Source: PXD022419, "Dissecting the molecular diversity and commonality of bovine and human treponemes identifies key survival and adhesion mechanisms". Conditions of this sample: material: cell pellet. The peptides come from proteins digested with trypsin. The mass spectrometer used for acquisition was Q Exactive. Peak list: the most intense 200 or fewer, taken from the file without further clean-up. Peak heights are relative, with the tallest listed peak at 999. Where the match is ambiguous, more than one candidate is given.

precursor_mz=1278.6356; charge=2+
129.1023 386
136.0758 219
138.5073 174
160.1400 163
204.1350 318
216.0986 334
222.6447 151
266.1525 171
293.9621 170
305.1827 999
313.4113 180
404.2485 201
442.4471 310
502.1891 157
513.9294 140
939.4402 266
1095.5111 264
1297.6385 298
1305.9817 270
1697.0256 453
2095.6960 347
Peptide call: TNSTDPSVLKDTLATMEGQYVTGK
Estimated confidence: possible, 60%
Explained peaks:
129.10: y1-H2O
136.08: immonium Y
204.14: y2
216.10: b2
305.18: y3
404.25: y4
1095.51: y10-H2O
1297.64: y12